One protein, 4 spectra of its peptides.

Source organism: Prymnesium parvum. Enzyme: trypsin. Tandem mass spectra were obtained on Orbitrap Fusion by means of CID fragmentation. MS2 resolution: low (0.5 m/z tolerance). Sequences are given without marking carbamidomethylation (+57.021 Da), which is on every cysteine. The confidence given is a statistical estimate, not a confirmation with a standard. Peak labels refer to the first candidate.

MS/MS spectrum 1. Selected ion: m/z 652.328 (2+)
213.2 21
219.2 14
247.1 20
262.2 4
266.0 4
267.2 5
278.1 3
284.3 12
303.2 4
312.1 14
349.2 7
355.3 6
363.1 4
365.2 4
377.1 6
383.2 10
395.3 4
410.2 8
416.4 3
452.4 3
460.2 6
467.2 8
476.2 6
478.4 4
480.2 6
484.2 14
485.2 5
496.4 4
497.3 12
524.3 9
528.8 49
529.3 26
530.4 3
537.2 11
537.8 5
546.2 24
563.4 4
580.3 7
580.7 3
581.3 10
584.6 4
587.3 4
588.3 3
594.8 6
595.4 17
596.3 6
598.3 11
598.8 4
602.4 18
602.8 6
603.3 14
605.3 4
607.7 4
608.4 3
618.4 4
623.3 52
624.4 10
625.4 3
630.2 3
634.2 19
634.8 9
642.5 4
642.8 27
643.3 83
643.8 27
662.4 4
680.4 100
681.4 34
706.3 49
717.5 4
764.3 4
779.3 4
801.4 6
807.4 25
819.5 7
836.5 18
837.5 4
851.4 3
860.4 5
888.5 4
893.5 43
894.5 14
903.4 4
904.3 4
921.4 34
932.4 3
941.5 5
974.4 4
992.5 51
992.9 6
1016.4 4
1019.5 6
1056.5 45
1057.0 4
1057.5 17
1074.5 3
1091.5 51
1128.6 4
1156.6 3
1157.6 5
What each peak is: prec-H2O++ at 643.3 | y9 at 992.5 | y10 at 1091.5 | y6 at 706.3 | y8 at 921.4 | y7 at 807.4 | y10++ at 546.2 | b2 at 213.2 | b3 at 312.1 | a3 at 284.3 | b5 at 497.3 | b6 at 598.3 | y10-H2O++ at 537.2 | b4 at 383.2 | b6-NH3 at 581.3 | b6-H2O at 580.3 | b5-NH3 at 480.2 | a4 at 355.3 | b9 at 941.5 | b11 at 1157.6 | y2 at 262.2 | y9-H2O at 974.4 | y8-H2O at 903.4 | y4 at 478.4 | y10-NH3 at 1074.5
ID: VLVANTPMDTDK (confidence 0.99)

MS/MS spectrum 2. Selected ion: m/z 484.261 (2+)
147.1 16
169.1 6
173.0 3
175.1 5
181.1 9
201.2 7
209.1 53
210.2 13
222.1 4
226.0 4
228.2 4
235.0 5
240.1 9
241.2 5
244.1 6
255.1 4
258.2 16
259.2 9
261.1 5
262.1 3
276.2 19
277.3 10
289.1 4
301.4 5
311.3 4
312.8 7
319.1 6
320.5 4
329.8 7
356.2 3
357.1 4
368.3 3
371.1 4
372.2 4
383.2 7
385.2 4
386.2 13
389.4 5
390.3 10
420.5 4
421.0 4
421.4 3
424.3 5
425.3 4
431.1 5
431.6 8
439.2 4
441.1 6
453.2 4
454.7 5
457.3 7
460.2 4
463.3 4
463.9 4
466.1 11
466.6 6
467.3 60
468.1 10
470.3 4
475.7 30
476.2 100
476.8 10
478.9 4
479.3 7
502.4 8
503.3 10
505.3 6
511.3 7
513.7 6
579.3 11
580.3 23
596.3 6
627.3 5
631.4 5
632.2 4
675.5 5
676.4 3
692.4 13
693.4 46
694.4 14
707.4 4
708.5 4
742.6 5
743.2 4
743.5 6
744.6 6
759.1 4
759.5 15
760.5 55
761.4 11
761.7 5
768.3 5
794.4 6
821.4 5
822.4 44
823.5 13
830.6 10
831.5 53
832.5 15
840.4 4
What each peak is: prec-NH3++ at 476.2 | b2 at 209.1 | y2 at 276.2 | y1 at 147.1 | y2-H2O at 258.2 | y6 at 759.5 | b6 at 692.4 | b4 at 466.1 | b5 at 579.3 | y7 at 830.6 | a2 at 181.1 | y4 at 502.4 | b3-H2O at 319.1 | y3 at 389.4 | b6-NH3 at 675.5 | b7 at 821.4 | y5 at 631.4
ID: HAQELIEK (confidence 0.99)

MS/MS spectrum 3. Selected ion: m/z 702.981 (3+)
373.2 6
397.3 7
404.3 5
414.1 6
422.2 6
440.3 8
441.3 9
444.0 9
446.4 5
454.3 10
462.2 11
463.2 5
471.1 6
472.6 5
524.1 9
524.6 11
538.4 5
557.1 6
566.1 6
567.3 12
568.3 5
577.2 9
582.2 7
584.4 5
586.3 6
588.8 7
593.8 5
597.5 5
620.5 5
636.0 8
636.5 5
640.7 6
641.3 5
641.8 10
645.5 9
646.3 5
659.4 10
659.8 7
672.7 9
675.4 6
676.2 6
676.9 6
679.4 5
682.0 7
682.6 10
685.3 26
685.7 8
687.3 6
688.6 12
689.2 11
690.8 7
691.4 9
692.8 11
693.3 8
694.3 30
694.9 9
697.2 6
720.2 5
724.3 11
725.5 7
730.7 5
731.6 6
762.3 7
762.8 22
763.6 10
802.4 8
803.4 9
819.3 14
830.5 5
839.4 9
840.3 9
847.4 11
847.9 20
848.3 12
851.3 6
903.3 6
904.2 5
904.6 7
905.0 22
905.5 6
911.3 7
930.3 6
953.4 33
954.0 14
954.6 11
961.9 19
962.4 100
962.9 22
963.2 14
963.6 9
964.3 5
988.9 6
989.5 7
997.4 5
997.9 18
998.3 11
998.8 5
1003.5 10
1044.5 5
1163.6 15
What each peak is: y17++ at 962.4 | y14++ at 819.3 | b6-NH3 at 567.3 | y6 at 724.3 | y15++ at 847.4 | y9++ at 524.6 | y12++ at 689.2 | b13++ at 692.8 | y4 at 462.2 | y17+++ at 641.8 | y5 at 577.2 | y11++ at 645.5 | y7 at 839.4 | y16++ at 904.6 | y10++ at 588.8 | b4 at 414.1 | b5 at 471.1 | b6 at 584.4 | b6-NH3 M+1 at 568.3
ID: LADNGIM[Oxidation]SIEHADFDGTER (confidence 0.99)

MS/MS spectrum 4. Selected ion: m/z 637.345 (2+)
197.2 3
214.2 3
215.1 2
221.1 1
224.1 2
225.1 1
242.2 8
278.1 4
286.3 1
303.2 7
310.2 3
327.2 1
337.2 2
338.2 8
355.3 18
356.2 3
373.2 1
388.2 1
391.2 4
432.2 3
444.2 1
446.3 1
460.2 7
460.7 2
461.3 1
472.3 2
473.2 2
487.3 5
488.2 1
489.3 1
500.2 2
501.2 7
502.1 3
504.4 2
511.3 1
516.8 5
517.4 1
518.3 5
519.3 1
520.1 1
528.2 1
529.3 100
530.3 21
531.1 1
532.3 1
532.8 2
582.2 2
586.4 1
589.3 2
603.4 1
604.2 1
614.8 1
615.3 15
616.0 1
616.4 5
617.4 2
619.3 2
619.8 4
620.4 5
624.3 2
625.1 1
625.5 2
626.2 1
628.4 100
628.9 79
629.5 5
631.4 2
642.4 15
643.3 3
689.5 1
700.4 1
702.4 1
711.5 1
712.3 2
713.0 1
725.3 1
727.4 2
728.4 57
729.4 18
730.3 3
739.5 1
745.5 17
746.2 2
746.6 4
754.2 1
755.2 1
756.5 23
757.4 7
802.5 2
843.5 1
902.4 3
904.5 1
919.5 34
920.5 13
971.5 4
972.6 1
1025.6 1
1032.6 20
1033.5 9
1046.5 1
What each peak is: prec-H2O++ at 628.4 | y4 at 529.3 | b6-NH3 at 728.4 | y7 at 919.5 | y6 at 756.5 | y4 M+1 at 530.3 | y8 at 1032.6 | b6-NH3 M+1 at 729.4 | b3 at 355.3 | b6 at 745.5 | b5-NH3 at 615.3 | y5 at 642.4 | y7 M+1 at 920.5 | y8 M+1 at 1033.5 | b3-NH3 at 338.2 | b2 at 242.2 | y2 at 303.2 | y6 M+1 at 757.4 | y8++ at 516.8 | b4 at 518.3 | b8 at 971.5 | y5 M+1 at 643.3 | a2 at 214.2 | y3 at 432.2 | b3 M+1 at 356.2 | y7-NH3 at 902.4 | b8 M+1 at 972.6 | b4 M+1 at 519.3
ID: QLIYNLPEQR (confidence 0.99)

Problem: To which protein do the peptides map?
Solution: CCT-beta (AB1Y20_021935, A0AB34JHG8).

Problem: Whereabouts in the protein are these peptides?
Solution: HAQELIEK (112-119), VLVANTPMDTDK (238-249), QLIYNLPEQR (295-304), LADNGIMSIEHADFDGTER (305-323).

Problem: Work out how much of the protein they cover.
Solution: 49 of 532 residues; coverage 9%.